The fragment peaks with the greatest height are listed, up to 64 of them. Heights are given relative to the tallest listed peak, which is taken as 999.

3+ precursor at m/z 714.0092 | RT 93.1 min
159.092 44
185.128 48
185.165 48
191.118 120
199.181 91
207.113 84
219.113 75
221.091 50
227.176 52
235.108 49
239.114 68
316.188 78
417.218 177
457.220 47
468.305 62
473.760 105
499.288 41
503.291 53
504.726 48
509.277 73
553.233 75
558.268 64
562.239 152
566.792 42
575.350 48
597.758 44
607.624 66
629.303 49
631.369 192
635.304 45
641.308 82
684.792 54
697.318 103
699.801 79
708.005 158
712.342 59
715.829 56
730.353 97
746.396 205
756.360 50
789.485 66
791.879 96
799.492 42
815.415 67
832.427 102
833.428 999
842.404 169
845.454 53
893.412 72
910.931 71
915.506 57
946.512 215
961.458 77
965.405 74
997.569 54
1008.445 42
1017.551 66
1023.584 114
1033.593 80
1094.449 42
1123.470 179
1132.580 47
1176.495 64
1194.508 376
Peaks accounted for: y3 +FR[Label:13C(6)15N(4)]K[Label:13C(6)15N(2)] (468.305), y4 +Y (631.369), y4^2+ (316.188), y5 +D (746.396), y6 +S (833.428), y6^2+ (417.218), y7 +I (946.512), y7^2+ (473.760), y8 +A (1017.551), y8^2+ (509.277), y9 +D (1132.580), y9^2+ (566.792), y12^2+ +TYD (756.360), y13^2+ +A (791.879), y14^2+ +T (842.404), y15^2+ +H (910.931), y15^3+ (607.624), y16^2+ +T (961.458), y16^3+ (641.308), b2 +AF (219.113), b4 +TH (457.220), b5 +T (558.268), b6 +A (629.303), b7 +T (730.353), b8 +Y (893.412), b9 +D (1008.445), b9^2+ (504.726), b10 +D (1123.470), b10^2+ (562.239), b11 +A (1194.508), b11^2+ (597.758), y6-H2O (815.415), y11-NH3^2+ (697.318), b7-H2O (712.342), b10-H2O^2+ (553.233), b11-H2O (1176.495), a2 (191.118), precursor-H2O^3+ (708.005), internal-AI (185.128), internal-TH (239.114)
Matches: {"AFTHTATYDDAISDYFR[Label:13C(6)15N(4)]K[Label:13C(6)15N(2)]": "99%"}
PTMs: a heavy SILAC label on R17 and a heavy SILAC label on K18
Elemental formula: C84[13C]12H136N18[15N]6O31
Intensity explained: 77%
Bonds covered: 14 of 17
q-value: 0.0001
Residues the ladder does not order: A1-F2, F16-K18

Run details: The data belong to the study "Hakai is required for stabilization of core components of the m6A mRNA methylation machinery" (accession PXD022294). Sample source (organism): Drosophila melanogaster. Sample conditions: strain: S2R+; material: cells; silac mix: Hakai knockdown (heavy) vs lacZ control knockdown (light), forward. Protease used: trypsin. Note that the data were acquired on Q Exactive Plus with HCD fragmentation.